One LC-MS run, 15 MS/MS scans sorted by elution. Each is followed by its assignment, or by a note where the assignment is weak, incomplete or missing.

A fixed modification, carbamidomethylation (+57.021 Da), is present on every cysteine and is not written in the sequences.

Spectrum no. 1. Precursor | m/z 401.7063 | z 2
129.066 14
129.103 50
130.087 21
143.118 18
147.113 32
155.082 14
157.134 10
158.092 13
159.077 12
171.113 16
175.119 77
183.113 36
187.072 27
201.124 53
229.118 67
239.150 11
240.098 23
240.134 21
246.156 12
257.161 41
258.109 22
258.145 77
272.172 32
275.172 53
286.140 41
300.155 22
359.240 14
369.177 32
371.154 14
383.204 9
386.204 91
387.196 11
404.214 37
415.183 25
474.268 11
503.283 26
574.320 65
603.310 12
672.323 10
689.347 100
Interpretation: QAEADLR
How sure: likely
Annotation: 386.204 (y_3-NH3) | 175.119 (y_1) | 158.092 (y_1-NH3) | 603.310 (y_5) | 474.268 (y_4)
Probable co-eluting peptide: IDAVEQK, 2+, precursor 401.72. Ions: 147.113 (y_1) | 229.118 (b_2) | 275.172 (y_2) | 300.155 (b_3) | 404.214 (y_3) | 503.283 (y_4) | 574.320 (y_5) | 689.347 (y_6)

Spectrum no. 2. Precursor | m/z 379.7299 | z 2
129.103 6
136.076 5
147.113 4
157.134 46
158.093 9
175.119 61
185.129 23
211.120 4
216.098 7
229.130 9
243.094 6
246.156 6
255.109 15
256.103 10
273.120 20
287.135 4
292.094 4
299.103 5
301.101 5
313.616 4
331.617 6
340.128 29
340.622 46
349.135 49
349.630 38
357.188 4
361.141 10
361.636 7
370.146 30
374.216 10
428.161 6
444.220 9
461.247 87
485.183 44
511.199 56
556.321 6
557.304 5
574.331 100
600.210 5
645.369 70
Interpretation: LALSQAR
How sure: possible
Next best: LAISQAR [possible]
These differ only by I and L, which have the same mass.
Annotation (first sequence): 574.331 (y_5) | 461.247 (y_4) | 645.369 (y_6) | 175.119 (y_1) | 157.134 (a_2) | 185.129 (b_2) | 374.216 (y_3) | 158.093 (y_1-NH3) | 229.130 (y_2-NH3) | 444.220 (y_4-NH3) | 216.098 (int. SQ) | 556.321 (y_5-H2O) | 246.156 (y_2) | 557.304 (y_5-NH3) | 357.188 (y_3-NH3) | 287.135 (int. SQA)

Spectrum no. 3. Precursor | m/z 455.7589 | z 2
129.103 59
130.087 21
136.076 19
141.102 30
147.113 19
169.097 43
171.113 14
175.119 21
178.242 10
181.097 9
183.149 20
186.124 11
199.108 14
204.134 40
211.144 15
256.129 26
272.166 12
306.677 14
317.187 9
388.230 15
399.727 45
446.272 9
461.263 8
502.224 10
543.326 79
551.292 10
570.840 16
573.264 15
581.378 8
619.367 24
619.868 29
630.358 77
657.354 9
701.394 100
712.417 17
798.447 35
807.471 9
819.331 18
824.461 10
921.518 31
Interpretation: NIPEPRGK
How sure: possible
Annotation: 129.103 (y_1-H2O) | 204.134 (y_2) | 130.087 (y_1-NH3) | 147.113 (y_1) | 186.124 (y_2-H2O) | 551.292 (b_5)
Probable co-eluting peptide: LPASPATVR, 2+, precursor 456.27. Ions: 175.119 (y_1) | 211.144 (b_2) | 446.272 (y_4) | 543.326 (y_5) | 630.358 (y_6) | 701.394 (y_7) | 798.447 (y_8)

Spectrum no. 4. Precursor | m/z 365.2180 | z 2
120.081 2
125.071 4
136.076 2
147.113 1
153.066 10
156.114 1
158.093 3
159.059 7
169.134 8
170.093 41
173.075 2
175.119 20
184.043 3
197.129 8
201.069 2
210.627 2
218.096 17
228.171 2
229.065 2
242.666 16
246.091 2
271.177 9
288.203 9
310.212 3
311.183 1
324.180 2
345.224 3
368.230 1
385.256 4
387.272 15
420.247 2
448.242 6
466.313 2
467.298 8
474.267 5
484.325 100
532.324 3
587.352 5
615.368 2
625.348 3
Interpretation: AALDAIR
How sure: probable
Annotation: 175.119 (y_1) | 288.203 (y_2) | 271.177 (y_2-NH3) | 474.267 (y_4) | 587.352 (y_5) | 125.071 (b_2-H2O) | 158.093 (y_1-NH3) | 228.171 (a_3)
Probable co-eluting peptide: RPGHIFPLR, 3+, precursor 364.89. Ions: 311.183 (b_3) | 385.256 (y_3) | 448.242 (b_4) | 532.324 (y_4)

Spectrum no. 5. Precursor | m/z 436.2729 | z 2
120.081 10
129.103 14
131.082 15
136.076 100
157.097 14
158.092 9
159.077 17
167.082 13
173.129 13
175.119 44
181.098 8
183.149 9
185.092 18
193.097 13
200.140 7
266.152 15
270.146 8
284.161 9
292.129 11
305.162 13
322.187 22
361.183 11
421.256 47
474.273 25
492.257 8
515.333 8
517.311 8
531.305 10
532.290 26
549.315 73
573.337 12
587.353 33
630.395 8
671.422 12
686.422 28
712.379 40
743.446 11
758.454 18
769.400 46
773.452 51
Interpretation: IGKVLEGR
How sure: probable
Annotation: 175.119 (y_1) | 474.273 (y_4) | 758.454 (y_7) | 573.337 (y_5) | 361.183 (y_3) | 158.092 (y_1-NH3)
Probable co-eluting peptide: TGYQVFR, 2+, precursor 435.73. Ions: 159.077 (b_2) | 322.187 (y_2) | 421.256 (y_3) | 549.315 (y_4) | 712.379 (y_5) | 769.400 (y_6)

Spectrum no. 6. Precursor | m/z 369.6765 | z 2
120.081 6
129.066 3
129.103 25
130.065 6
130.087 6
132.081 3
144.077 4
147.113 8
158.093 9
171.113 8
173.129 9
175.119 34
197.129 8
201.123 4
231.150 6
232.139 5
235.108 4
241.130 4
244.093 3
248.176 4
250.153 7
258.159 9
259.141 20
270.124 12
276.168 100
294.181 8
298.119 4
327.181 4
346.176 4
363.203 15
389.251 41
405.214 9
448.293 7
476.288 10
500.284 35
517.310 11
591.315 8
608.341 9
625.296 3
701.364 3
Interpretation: unknown
A peptide near this m/z would explain some peaks: KFSLDQITR, 3+, precursor 369.88. Ions: 175.119 (y_1) | 276.168 (y_2) | 363.203 (b_3) | 389.251 (y_3) | 476.288 (b_4) | 517.310 (y_4) | 591.315 (b_5)

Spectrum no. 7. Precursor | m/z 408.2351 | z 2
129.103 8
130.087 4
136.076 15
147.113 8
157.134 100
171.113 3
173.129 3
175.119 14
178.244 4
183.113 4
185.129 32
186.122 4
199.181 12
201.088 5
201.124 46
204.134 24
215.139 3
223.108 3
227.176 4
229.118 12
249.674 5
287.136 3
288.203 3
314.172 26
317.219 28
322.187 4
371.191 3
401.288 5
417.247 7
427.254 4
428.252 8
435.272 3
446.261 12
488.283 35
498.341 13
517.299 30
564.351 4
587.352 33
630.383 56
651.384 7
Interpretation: DLVALER
How sure: likely
Annotation: 201.124 (a_2) | 488.283 (y_4) | 587.352 (y_5) | 314.172 (int. ALE) | 175.119 (y_1) | 229.118 (b_2) | 417.247 (y_3) | 287.136 (y_2-NH3)
Probable co-eluting peptide: AILAELGK, 2+, precursor 407.76. Ions: 147.113 (y_1) | 185.129 (b_2) | 204.134 (y_2) | 317.219 (y_3) | 446.261 (y_4) | 517.299 (y_5) | 630.383 (y_6)

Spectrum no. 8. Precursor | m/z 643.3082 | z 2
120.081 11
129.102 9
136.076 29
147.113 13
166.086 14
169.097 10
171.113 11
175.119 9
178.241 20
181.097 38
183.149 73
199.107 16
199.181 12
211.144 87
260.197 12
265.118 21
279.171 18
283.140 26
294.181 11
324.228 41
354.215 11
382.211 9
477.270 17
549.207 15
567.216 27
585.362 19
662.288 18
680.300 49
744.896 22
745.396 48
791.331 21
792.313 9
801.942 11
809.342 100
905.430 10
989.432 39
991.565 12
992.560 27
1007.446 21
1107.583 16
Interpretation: unassigned

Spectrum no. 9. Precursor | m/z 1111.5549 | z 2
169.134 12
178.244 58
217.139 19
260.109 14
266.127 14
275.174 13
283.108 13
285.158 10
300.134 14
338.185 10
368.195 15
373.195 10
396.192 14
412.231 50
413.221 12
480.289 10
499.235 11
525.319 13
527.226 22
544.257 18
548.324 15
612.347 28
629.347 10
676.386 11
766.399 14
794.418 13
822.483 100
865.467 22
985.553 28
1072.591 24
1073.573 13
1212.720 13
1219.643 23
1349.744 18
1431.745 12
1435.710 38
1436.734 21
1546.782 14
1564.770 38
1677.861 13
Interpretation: none found

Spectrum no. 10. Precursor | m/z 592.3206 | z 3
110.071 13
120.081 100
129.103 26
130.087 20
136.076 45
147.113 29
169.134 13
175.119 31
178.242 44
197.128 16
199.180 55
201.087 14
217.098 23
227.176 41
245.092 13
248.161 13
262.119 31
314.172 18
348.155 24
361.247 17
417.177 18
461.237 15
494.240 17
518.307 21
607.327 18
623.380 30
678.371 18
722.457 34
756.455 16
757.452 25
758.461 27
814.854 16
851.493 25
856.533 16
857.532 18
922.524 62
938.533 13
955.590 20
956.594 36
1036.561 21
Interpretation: unassigned
A peptide near this m/z would explain some peaks: FNAEVYVLTK, 2+, precursor 592.32. Ions: 147.113 (y_1) | 248.161 (y_2) | 262.119 (b_2) | 361.247 (y_3) | 623.380 (y_5) | 851.493 (y_7) | 922.524 (y_8) | 1036.561 (y_9)

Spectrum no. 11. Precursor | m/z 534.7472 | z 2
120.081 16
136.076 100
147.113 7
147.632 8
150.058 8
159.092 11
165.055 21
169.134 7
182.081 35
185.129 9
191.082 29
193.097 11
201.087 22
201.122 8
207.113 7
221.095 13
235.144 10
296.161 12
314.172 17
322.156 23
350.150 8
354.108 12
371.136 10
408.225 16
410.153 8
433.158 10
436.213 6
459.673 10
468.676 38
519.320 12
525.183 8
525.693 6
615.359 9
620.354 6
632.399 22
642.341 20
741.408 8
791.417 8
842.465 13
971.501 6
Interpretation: no confident match

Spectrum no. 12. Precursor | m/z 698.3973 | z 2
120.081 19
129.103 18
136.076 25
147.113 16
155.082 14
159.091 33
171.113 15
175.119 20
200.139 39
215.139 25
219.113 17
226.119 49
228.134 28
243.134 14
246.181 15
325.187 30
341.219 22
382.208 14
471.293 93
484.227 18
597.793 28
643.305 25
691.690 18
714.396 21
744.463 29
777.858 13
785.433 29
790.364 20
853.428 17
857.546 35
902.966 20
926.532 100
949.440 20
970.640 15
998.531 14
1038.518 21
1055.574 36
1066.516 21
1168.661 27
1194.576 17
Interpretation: NLLEPEAIEVLR
How sure: likely
Annotation: 926.532 (y_8) | 200.139 (a_2) | 1055.574 (y_9) | 228.134 (b_2) | 1168.661 (y_10) | 341.219 (b_3) | 175.119 (y_1)

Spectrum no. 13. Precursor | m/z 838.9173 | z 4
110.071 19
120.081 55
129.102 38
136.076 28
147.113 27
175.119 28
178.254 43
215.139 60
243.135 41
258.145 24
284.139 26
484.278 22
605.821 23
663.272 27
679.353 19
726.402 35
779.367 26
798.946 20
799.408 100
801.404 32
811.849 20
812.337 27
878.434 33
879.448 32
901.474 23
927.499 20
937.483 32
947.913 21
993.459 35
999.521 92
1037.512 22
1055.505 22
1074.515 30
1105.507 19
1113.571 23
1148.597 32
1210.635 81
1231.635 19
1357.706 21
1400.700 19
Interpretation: IEESDMYLRPDPSTFTIFPWKPNGDAVAR
How sure: probable
Annotation: 799.408 (y_8) | 1210.635 (y_11) | 215.139 (a_2) | 120.081 (imm(F)) | 243.135 (b_2) | 136.076 (imm(Y)) | 175.119 (y_1) | 284.139 (int. PW) | 605.821 (y_11++) | 901.474 (y_16-H2O++) | 1037.512 (y_27+++) | 1357.706 (y_12) | 927.499 (y_9) | 679.353 (y_12++)

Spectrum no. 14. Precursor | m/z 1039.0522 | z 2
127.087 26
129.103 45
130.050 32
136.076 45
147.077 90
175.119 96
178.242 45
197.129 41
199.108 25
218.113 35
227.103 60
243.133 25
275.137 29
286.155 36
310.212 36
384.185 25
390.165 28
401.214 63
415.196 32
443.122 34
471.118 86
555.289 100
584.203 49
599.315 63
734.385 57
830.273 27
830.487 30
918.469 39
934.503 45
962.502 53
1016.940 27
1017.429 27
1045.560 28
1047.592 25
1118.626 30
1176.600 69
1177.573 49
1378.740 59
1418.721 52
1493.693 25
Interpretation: no confident match

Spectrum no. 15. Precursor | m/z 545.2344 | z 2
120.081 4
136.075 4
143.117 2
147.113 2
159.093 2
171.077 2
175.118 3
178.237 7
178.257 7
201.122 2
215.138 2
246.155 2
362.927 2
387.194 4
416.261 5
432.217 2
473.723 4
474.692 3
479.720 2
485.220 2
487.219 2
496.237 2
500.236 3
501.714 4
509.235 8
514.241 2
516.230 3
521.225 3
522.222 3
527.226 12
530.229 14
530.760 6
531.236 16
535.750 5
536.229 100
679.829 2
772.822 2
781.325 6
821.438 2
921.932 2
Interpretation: none found

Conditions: Species: Moorella thermoacetica ATCC 39073. Sample details: strain: ATCC 39073. The protease here was trypsin. Instrument used: Orbitrap Fusion Lumos. Fragmentation used: HCD.